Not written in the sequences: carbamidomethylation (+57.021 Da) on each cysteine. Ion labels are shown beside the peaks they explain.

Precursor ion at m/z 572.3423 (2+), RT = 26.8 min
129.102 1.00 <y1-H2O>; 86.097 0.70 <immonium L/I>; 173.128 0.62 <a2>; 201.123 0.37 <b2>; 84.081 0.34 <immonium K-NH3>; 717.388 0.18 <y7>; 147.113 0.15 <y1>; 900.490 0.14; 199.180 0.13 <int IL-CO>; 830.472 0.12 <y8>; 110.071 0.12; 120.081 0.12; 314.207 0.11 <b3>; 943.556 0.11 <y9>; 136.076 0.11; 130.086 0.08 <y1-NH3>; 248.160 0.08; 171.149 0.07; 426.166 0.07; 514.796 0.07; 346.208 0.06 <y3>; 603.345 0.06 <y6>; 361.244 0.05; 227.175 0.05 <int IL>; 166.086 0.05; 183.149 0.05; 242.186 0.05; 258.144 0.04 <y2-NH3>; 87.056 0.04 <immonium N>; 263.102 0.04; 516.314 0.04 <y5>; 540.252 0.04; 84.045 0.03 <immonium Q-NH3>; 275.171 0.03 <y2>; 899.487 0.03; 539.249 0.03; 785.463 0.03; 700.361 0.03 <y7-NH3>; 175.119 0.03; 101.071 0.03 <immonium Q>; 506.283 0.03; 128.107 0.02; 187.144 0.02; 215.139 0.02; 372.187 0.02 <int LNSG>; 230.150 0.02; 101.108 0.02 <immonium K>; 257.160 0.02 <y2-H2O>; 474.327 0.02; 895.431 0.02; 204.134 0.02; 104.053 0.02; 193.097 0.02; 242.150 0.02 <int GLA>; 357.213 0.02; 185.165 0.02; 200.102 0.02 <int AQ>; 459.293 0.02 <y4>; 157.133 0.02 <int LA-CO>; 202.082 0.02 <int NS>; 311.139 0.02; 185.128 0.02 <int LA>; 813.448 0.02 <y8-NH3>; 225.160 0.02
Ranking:
1) SILLNSGLAQK: 0.99
Modifications: none; Chemical formula: C50H90N14O16; Monoisotopic mass: 1142.6659 Da; Error: +3.6 ppm; Cleavages seen: 9 of 10; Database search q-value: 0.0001; From protein: Glutamine--tRNA ligase (glnS, C7GGI6); Precursor neutral mass: 1142.670 Da
Likely interfering peptide: LKDFYILTK, charge 2, m/z 570.84; its peaks: b2 = 242.186 | y2 = 248.160 | b3 = 357.213 | y3 = 361.244 | y4 = 474.327 | y7 = 899.487

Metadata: Sample origin: Roseburia intestinalis L1-82. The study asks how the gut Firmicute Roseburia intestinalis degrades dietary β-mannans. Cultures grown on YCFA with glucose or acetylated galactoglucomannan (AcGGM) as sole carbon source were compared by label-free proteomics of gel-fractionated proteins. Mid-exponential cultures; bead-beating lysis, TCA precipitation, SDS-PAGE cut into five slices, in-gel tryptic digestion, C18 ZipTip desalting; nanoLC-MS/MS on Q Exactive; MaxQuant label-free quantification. Sample conditions: strain: L1-82; genome: PRJNA30005; medium: YCFA with 0.5% glucose; time: mid-exponential phase. Digested with trypsin. Fragmentation: HCD; instrument: Q Exactive.